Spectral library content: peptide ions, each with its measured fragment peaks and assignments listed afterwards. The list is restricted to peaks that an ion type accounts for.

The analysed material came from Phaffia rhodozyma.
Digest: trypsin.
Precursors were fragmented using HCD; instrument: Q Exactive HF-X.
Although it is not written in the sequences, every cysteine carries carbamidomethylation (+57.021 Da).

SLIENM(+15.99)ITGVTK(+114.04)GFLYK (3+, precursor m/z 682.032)
120.081 175 "immonium F"
129.102 133 "y1-H2O"
130.086 54 "y1-NH3"
136.076 136 "immonium Y"
147.113 145 "y1"
173.128 999 "a2"
187.144 78 "internal-IT-CO"
201.123 514 "b2"
215.139 129 "internal-IT"
243.134 66 "internal-IE"
262.085 156 "internal-NM(+15.99)"
310.176 111 "y2"
314.207 57 "b3"
373.117 114 "internal-ENM(+15.99)-H2O"
391.128 88 "internal-ENM(+15.99)"
423.259 65 "y3"
485.770 63 "y7++"
504.212 97 "internal-IENM(+15.99)"
627.349 164 "y5"
869.487 95 "y6"
970.534 201 "y7"
1126.623 207 "y9"
1227.673 246 "y10"
1340.754 83 "y11"
Probability correct: 99%

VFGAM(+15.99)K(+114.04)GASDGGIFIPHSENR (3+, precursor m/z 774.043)
120.081 190 "immonium F"
175.119 40 "y1"
219.149 109 "a2"
230.077 37 "internal-DGG"
235.119 58 "internal-PH"
247.144 50 "b2"
289.162 47 "y2"
304.165 35 "b3"
321.651 65 "y5++"
361.171 31 "y6-H2O++"
370.177 276 "y6++"
505.237 89 "y4"
604.773 41 "b12++"
642.292 66 "y5"
661.313 29 "b13++"
691.997 35 "y19+++"
722.323 33 "y6-NH3"
739.348 999 "y6"
741.020 31 "y20+++"
764.372 30 "b6"
778.873 28 "y15++"
779.376 43 "y15++ iso1"
852.432 95 "y7"
999.497 155 "y8"
1208.538 44 "b12"
Probability correct: 99%